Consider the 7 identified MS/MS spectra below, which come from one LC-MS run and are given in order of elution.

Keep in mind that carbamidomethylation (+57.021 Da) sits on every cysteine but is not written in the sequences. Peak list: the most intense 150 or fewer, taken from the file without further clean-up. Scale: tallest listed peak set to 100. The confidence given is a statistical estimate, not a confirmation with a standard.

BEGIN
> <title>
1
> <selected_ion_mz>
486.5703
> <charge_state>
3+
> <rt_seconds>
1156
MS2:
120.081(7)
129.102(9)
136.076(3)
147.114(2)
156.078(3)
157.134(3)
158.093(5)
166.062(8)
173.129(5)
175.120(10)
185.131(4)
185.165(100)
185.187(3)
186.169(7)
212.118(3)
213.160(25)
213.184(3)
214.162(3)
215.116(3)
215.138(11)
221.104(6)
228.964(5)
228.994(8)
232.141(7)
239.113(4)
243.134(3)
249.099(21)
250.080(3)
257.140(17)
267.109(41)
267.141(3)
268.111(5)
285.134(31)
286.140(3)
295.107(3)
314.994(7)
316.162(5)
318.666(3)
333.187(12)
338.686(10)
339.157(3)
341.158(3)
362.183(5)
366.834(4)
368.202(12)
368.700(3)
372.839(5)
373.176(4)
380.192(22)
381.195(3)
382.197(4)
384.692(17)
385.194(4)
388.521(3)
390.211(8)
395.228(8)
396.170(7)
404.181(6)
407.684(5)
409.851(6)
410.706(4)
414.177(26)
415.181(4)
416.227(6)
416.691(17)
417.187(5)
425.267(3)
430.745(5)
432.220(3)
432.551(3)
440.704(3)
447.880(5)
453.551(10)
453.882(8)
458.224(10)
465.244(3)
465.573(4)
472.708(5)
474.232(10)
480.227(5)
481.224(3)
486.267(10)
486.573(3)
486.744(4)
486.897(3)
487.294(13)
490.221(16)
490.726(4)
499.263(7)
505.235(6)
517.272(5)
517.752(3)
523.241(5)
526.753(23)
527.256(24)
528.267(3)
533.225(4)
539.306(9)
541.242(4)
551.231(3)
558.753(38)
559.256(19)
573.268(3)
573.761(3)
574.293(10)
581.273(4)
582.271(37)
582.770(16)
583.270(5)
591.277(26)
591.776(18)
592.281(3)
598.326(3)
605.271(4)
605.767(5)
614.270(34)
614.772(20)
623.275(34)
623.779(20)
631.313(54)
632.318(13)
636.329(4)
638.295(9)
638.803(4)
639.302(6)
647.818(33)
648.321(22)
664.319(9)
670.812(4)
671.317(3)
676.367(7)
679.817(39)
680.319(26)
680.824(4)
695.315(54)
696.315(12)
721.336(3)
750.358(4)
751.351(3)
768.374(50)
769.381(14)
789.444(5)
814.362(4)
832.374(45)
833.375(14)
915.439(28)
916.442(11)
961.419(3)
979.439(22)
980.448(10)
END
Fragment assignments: y1 (175.120) | y2 (232.141) | y3 (333.187) | y4 (480.227) | y5 (581.273) | y6 (638.295) | y7 (695.315) | y8 (832.374) | y8++ (416.691) | y9 (979.439) | y9++ (490.221) | y10++ (558.753) | y10+++ (372.839) | y11++ (623.275) | y12++ (679.817) | b2 (213.160) | b6++ (382.197) | b7++ (410.706) | y1-NH3 (158.093) | y2-NH3 (215.116) | y3-NH3 (316.162) | y4-CH4SO (416.227) | y5-CH4SO (517.272) | y6-CH4SO (574.293) | y7-CH4SO (631.313) | y7-H2O++ (339.157) | y8-CH4SO (768.374) | y8-H2O (814.362) | y8-CH4SO++ (384.692) | y8-H2O++ (407.684) | y9-CH4SO (915.439) | y9-H2O (961.419) | y9-CH4SO++ (458.224) | y9-H2O++ (481.224) | y10-CH4SO++ (526.753) | y11-CH4SO++ (591.277) | y11-H2O++ (614.270) | y12-CH4SO++ (647.818) | y12-H2O++ (670.812) | a2 (185.165) | prec+++ (486.573) | LE-CO internal (215.138) | EH-CO internal (239.113) | LE internal (243.134) | EH-H2O internal (249.099) | HF-CO internal (257.140) | EH internal (267.109) | HF internal (285.134) | LEH-H2O internal (362.183) | LEH internal (380.192) | EHF-H2O internal (396.170) | EHF internal (414.177) | F immonium (120.081) | a2 13C (186.169) | b2 13C (214.162) | EH internal 13C (268.111) | HF internal 13C (286.140) | y10+++ 13C (373.176) | LEH internal 13C (381.195) | y8-CH4SO++ 13C (385.194) | EHF internal 13C (415.181) | y9++ 13C (490.726) | y10-CH4SO++ 13C (527.256) | y10++ 13C (559.256) | y11-CH4SO++ 13C (591.776) | y11-CH4SO++ 13C2 (592.281) | y11-H2O++ 13C (614.772) | y11++ 13C (623.779) | y7-CH4SO 13C (632.318) | y6 13C (639.302) | y12-CH4SO++ 13C (648.321) | y12-H2O++ 13C (671.317) | y12++ 13C (680.319) | y12++ 13C2 (680.824) | y7 13C (696.315) | y8-CH4SO 13C (769.381) | y8 13C (833.375) | y9-CH4SO 13C (916.442) | y9 13C (980.448)
Peptide: VLEHFHGGTM(+15.99)TGR
ID confidence: 99%
Elemental formula: C62H96N20O19S | Matched intensity: 76% | Neutral mass: 1456.689 Da

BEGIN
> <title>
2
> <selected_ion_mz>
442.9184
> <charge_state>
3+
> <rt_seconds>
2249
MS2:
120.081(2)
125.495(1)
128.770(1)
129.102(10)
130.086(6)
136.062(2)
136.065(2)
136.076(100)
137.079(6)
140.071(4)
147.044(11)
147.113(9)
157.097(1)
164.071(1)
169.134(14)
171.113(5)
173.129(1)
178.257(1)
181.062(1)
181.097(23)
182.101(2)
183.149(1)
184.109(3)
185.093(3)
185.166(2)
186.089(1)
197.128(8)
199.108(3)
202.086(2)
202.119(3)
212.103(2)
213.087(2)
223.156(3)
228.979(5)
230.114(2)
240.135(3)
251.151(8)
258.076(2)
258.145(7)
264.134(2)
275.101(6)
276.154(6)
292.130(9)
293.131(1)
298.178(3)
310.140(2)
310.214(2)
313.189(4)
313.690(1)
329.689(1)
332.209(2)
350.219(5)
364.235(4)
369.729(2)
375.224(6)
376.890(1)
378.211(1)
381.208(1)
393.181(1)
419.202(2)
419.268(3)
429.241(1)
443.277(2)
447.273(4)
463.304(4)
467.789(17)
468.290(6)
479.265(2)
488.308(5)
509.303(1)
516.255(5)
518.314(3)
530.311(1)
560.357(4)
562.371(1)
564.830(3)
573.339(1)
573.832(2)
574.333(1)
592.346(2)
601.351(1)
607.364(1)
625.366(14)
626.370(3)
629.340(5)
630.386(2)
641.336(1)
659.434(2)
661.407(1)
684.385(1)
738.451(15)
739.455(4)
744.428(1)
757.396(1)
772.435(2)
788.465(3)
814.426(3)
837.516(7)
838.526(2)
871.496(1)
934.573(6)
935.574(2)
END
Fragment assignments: y1 (147.113) | y2 (276.154) | y3 (375.224) | y4 (488.308) | y5 (625.366) | y5++ (313.189) | y6 (738.451) | y6++ (369.729) | y7 (837.516) | y7++ (419.268) | y8 (934.573) | y8++ (467.789) | y9++ (518.314) | b2 (292.130) | b3 (393.181) | y1-H2O (129.102) | y1-NH3 (130.086) | y2-H2O (258.145) | y9-H2O++ (509.303) | y10-H2O++ (573.339) | y10-NH3++ (573.832) | b2-NH3 (275.101) | a2 (264.134) | PV-CO internal (169.134) | TP-CO internal (171.113) | TP-H2O internal (181.097) | PV internal (197.128) | TP internal (199.108) | QT-CO internal (202.119) | QT-H2O internal (212.103) | IH-CO internal (223.156) | QT internal (230.114) | IH internal (251.151) | TPV internal (298.178) | PVI internal (310.214) | VIH internal (350.219) | IHL internal (364.235) | PVIH internal (447.273) | VIHL internal (463.304) | HLVE internal (479.265) | PVIHL internal (560.357) | Y immonium (136.076) | Y immonium 13C (137.079) | TP-H2O internal 13C (182.101) | b2 13C (293.131) | y5++ 13C (313.690) | y8++ 13C (468.290) | y10-NH3++ 13C (574.333) | y5 13C (626.370) | y6 13C (739.455) | y7 13C (838.526) | y8 13C (935.574)
Peptide: YQTPVIHLVEK
ID confidence: 99%
Elemental formula: C62H99N15O17 | Matched intensity: 78% | Neutral mass: 1325.733 Da

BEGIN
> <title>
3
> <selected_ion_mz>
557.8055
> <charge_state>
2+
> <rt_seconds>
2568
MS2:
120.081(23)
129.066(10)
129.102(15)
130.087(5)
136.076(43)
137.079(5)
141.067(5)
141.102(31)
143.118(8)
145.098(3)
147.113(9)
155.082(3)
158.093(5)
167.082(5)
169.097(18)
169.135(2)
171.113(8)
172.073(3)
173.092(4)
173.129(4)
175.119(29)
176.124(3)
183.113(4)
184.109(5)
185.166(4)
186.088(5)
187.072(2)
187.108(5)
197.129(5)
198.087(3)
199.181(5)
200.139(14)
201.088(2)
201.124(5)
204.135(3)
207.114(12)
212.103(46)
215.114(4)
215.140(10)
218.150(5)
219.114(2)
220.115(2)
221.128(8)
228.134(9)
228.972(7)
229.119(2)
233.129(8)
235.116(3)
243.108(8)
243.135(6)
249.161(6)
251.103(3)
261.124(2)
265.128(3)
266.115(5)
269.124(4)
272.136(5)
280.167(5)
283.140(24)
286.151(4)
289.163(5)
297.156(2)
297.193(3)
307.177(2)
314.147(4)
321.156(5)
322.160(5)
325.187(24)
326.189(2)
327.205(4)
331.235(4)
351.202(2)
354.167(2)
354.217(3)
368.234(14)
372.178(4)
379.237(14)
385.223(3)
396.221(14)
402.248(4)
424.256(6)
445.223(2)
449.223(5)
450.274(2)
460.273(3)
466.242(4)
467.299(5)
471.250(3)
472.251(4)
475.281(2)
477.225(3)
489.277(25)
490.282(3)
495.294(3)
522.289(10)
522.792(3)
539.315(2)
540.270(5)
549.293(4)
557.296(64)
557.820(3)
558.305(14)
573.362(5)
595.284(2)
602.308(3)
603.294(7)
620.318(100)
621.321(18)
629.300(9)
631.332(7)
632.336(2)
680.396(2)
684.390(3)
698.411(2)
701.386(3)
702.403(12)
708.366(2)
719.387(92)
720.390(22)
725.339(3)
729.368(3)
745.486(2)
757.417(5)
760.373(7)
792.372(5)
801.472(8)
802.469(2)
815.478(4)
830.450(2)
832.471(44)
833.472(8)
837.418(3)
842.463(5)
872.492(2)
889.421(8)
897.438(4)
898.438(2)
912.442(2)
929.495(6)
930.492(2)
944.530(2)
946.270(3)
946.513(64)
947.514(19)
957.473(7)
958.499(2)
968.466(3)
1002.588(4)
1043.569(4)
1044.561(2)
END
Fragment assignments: y1 (175.119) | y2 (289.163) | y3 (402.248) | y4 (489.277) | y5 (620.318) | y6 (719.387) | y7 (832.471) | y8 (946.513) | y9 (1043.569) | y9++ (522.289) | b2 (169.097) | b3 (283.140) | b4 (396.221) | b5 (495.294) | y1-NH3 (158.093) | y2-NH3 (272.136) | y3-NH3 (385.223) | y4-NH3 (472.251) | y5-H2O (602.308) | y5-NH3 (603.294) | y8-NH3 (929.495) | b3-H2O (265.128) | b3-NH3 (266.115) | a2 (141.102) | a5 (467.299) | prec-NH3++ (549.293) | SL-CO internal (173.129) | SL-H2O internal (183.113) | PN-CO internal (184.109) | NL-CO internal (200.139) | SL internal (201.124) | PN internal (212.103) | NL internal (228.134) | PNL internal (325.187) | NLV internal (327.205) | PNLV internal (424.256) | y1 13C (176.124) | PNL internal 13C (326.189) | y4 13C (490.282) | y9++ 13C (522.792) | y5 13C (621.321) | y6 13C (720.390) | y7 13C (833.472) | y8-NH3 13C (930.492) | y8 13C (947.514)
Peptide: APNLVMSLNR
ID confidence: 99%
Elemental formula: C47H83N15O14S | Matched intensity: 54% | Neutral mass: 1113.596 Da
Likely co-fragmented peptide: AYTFPHNQVLEDDADVAHEAHTFR (5+, m/z 557.46): y5 (631.332) | y6 (760.373) | y7 (897.438) | y8 (968.466)

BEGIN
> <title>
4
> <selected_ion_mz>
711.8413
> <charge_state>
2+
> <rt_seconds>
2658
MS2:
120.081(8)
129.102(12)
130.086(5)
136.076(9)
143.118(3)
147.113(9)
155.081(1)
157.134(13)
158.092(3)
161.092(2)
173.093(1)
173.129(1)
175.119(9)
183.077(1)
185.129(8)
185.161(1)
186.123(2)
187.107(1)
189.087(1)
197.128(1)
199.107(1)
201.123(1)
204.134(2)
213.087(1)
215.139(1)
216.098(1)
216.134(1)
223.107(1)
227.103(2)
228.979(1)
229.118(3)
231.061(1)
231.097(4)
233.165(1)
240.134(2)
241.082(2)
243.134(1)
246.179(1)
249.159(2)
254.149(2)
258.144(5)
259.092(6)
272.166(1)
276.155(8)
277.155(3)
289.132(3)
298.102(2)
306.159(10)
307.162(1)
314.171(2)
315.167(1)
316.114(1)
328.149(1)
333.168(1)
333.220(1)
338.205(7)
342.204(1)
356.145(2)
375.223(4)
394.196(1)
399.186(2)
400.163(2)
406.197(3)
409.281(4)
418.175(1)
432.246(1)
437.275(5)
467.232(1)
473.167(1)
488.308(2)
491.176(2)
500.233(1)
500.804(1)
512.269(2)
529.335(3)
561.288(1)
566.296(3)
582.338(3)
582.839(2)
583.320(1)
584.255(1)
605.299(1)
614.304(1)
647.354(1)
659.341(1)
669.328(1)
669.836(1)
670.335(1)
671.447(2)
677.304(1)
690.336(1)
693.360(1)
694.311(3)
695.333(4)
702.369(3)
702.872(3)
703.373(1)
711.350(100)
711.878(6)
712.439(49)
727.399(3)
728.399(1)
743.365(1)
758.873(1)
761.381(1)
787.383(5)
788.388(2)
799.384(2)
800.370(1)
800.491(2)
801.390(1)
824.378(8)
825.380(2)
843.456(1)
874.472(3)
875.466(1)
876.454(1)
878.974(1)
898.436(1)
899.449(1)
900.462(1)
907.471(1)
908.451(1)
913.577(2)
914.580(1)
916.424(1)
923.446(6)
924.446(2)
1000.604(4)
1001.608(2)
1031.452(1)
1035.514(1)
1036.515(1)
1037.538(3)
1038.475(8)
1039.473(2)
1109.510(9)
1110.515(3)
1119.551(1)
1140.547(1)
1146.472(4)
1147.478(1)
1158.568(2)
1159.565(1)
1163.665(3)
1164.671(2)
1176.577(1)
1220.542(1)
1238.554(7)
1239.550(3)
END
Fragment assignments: y1 (175.119) | y4 (566.296) | y5 (695.333) | y6 (824.378) | y7 (923.446) | y8 (1038.475) | y9 (1109.510) | y10 (1238.554) | b2 (185.129) | b3 (314.171) | b5 (500.233) | y1-NH3 (158.092) | y10-H2O (1220.542) | a2 (157.134) | EAD-H2O internal (298.102) | EAD internal (316.114) | Y immonium (136.076) | y6 13C (825.380) | y7 13C (924.446) | y8 13C (1039.473) | y9 13C (1110.515) | y10 13C (1239.550)
Peptide: ALEADVEEVEYR
ID confidence: 99%
Elemental formula: C61H95N15O24 | Matched intensity: 20% | Neutral mass: 1421.668 Da

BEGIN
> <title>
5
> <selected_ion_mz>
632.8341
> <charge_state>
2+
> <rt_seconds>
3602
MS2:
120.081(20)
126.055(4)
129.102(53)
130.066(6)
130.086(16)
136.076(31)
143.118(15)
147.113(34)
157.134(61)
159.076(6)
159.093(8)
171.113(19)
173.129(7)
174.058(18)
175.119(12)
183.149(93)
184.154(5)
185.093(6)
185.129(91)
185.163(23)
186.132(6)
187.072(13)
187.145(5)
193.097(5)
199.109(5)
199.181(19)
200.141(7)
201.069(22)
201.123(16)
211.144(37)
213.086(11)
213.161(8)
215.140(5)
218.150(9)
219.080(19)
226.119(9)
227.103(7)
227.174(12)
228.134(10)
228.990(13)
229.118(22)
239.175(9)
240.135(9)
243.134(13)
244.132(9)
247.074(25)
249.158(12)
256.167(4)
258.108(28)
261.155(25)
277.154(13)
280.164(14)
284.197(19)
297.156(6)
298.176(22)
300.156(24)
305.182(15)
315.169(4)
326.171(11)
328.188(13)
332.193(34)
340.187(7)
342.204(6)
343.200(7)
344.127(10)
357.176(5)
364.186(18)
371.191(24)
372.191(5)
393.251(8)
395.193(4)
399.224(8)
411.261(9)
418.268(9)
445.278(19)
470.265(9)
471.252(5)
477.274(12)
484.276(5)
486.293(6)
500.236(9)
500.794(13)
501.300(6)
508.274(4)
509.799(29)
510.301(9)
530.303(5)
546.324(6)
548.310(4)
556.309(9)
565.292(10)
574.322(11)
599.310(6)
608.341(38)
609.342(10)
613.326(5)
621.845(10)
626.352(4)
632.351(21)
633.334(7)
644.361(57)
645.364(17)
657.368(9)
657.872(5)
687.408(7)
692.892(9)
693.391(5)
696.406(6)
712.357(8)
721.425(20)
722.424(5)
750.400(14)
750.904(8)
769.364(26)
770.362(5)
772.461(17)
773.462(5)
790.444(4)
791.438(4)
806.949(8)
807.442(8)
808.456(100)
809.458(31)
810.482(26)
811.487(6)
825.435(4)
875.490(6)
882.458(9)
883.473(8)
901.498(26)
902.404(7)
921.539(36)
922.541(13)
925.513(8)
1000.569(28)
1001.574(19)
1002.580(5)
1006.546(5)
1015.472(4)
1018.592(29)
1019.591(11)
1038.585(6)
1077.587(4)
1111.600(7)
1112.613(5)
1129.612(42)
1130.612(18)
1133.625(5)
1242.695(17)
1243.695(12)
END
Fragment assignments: y1 (147.113) | y2 (261.155) | y3 (332.193) | y4 (445.278) | y5 (608.341) | y6 (721.425) | y7 (808.456) | y8 (921.539) | y9 (1018.592) | y9++ (509.799) | y10 (1133.625) | b2 (247.074) | b3 (344.127) | y1-H2O (129.102) | y1-NH3 (130.086) | y2-NH3 (244.132) | y3-NH3 (315.169) | y7-H2O (790.444) | y7-NH3 (791.438) | y9-H2O++ (500.794) | a2 (219.080) | PLS-H2O internal (280.164) | PLS internal (298.176) | DPL internal (326.171) | SIY internal (364.186) | PLSI internal (411.261) | PLSIY internal (574.322) | PLSIYI internal (687.408) | Y immonium (136.076) | y9-H2O++ 13C (501.300) | y9++ 13C (510.301) | y5 13C (609.342) | y6 13C (722.424) | y7 13C (809.458) | y8 13C (922.541) | y9 13C (1019.591)
Peptide: MDPLSIYIANK
ID confidence: 99%
Elemental formula: C57H93N13O17S | Matched intensity: 33% | Neutral mass: 1263.654 Da
Likely co-fragmented peptide: IAVLDAALEVEKPEISAK (3+, m/z 632.69): b2 (185.129) | y2 (218.150) | b3 (284.197) | y3 (305.182) | y4 (418.268) | y6 (644.361) | y7 (772.461) | y8 (901.498) | y9 (1000.569) | y10 (1129.612) | y11 (1242.695)

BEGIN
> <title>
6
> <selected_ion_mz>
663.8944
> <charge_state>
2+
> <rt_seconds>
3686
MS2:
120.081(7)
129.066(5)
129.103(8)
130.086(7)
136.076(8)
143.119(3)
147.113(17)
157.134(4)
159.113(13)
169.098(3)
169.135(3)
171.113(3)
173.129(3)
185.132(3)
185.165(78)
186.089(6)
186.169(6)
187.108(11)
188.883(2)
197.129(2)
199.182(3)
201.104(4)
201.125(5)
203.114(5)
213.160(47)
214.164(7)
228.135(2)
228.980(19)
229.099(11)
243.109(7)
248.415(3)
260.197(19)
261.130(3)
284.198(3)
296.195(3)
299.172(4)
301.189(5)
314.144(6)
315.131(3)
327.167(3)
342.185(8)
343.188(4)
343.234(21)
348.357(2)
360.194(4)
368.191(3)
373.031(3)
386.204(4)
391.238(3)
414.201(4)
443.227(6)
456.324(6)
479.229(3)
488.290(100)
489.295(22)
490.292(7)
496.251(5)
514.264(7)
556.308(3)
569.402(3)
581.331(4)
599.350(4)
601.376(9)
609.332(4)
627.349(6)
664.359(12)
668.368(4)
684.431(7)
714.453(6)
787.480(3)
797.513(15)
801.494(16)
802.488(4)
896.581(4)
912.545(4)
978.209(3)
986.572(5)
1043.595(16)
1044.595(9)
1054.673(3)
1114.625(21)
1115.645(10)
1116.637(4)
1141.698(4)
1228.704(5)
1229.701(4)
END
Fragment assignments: y1 (147.113) | y2 (260.197) | y3 (391.238) | y4 (488.290) | y5 (601.376) | y6 (714.453) | y7 (801.494) | y9 (986.572) | y10 (1043.595) | y11 (1114.625) | b2 (213.160) | b3 (284.198) | y1-H2O (129.103) | y1-NH3 (130.086) | a2 (185.165) | AG internal (129.066) | SL-CO internal (173.129) | GQ internal (186.089) | PM-CO internal (201.104) | SL internal (201.125) | PM internal (229.099) | GGQ internal (243.109) | LAGG internal (299.172) | AGGQ internal (314.144) | IPM internal (342.185) | GQSL internal (386.204) | a2 13C (186.169) | b2 13C (214.164) | IPM internal 13C (343.188) | y4 13C (489.295) | y10 13C (1044.595)
Peptide: VLAGGQSLIPMLK
ID confidence: 99%
Elemental formula: C60H107N15O16S | Matched intensity: 62% | Neutral mass: 1325.774 Da
Likely co-fragmented peptide: VSSGTVIDILPVK (2+, m/z 664.39): b2 (187.108) | y3 (343.234) | y5 (569.402) | y6 (684.431) | y7 (797.513) | y8 (896.581)

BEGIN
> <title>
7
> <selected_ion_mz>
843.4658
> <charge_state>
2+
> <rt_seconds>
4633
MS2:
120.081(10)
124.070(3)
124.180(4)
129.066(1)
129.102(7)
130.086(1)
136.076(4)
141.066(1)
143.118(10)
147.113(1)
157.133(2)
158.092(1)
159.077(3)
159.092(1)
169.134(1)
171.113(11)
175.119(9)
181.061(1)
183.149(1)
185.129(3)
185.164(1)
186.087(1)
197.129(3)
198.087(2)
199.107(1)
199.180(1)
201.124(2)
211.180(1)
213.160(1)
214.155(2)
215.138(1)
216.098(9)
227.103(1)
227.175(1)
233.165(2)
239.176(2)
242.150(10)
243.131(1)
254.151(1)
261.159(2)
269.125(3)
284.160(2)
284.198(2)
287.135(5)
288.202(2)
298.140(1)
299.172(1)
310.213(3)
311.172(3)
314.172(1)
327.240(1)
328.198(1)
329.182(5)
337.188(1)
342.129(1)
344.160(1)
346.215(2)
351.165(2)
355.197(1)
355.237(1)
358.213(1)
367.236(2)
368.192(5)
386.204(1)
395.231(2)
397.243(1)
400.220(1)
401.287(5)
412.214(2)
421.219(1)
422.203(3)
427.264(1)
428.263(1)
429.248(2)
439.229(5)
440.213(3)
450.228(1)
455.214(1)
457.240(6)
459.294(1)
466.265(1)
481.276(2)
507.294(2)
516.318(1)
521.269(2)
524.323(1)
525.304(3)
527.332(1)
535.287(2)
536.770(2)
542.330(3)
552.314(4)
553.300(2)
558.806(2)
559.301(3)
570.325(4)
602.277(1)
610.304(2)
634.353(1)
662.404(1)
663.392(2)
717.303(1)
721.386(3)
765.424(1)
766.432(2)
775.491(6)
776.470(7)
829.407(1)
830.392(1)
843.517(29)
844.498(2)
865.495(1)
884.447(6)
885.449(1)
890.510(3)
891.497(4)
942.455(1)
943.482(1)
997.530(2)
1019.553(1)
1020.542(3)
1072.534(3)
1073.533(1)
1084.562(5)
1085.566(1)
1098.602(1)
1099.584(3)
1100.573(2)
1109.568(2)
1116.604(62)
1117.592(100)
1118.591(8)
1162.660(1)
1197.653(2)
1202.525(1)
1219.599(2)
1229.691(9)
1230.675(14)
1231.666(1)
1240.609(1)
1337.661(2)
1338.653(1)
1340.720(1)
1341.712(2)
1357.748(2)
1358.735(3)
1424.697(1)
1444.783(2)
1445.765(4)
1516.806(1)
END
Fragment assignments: y1 (175.119) | y2 (288.202) | y3 (401.287) | y5 (662.404) | y7 (890.510) | y8 (1019.553) | y9 (1116.604) | y9++ (558.806) | y10 (1229.691) | y11 (1357.748) | y12 (1444.783) | b2 (171.113) | b3 (242.150) | b4 (329.182) | b5 (457.240) | b6 (570.325) | y1-NH3 (158.092) | y9-H2O (1098.602) | y9-NH3 (1099.584) | y11-NH3 (1340.720) | b4-H2O (311.172) | b5-H2O (439.229) | b5-NH3 (440.213) | b6-H2O (552.314) | b6-NH3 (553.300) | a2 (143.118) | a3 (214.155) | a5 (429.248) | a6 (542.330) | ASQ-H2O internal (269.125) | ASQ internal (287.135) | PED internal (342.129) | LASQ internal (400.220) | IPED internal (455.214) | F immonium (120.081)
Peptide: GLASQIPEDLFNLIR
ID confidence: 99%
Elemental formula: C76H124N20O23 | Matched intensity: 35% | Neutral mass: 1684.917 Da

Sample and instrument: Sample details: organism: Metallosphaera javensis; material: whole cells; treatment: none (host monoculture). The protein sample was treated with trypsin for digestion. Mass spectrometer: Orbitrap Exploris 480. Fragmentation method: HCD.